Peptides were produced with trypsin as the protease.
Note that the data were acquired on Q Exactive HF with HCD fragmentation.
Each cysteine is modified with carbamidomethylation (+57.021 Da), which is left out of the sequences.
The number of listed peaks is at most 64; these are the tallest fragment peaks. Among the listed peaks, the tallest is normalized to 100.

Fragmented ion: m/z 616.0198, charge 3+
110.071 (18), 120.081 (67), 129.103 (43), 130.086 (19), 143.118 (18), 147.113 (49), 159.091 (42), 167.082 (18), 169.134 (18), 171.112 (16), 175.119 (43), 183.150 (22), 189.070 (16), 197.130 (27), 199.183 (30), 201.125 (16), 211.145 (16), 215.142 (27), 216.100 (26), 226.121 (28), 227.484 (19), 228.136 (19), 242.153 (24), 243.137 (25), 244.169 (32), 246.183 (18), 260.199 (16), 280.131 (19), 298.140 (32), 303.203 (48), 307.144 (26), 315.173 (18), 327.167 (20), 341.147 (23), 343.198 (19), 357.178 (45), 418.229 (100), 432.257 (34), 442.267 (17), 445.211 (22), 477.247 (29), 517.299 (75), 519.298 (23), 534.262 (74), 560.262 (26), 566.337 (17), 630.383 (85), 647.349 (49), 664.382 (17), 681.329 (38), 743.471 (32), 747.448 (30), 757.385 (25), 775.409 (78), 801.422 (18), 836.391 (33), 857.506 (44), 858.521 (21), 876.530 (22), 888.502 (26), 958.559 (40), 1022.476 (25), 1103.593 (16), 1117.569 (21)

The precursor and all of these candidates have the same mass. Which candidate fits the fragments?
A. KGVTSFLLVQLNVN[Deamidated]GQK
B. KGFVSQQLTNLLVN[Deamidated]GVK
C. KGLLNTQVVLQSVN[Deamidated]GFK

B, KGFVSQQLTNLLVN[Deamidated]GVK. Matching b and y ions: 1 for A, 16 for B and 1 for C.

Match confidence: 0.99
Matched peaks:
120.081  immonium F
129.103  y1-H2O
130.086  y1-NH3
147.113  y1
228.136  internal NL
246.183  y2
303.203  y3
315.173  b6-H2O^2
343.198  internal QLT
418.229  y4
432.257  b4
442.267  internal LTNL
517.299  y5
519.298  b5
630.383  y6
647.349  b6
664.382  y12^2
743.471  y7
757.385  b7-H2O
775.409  b7
857.506  y8
888.502  b8
958.559  y9
1103.593  b10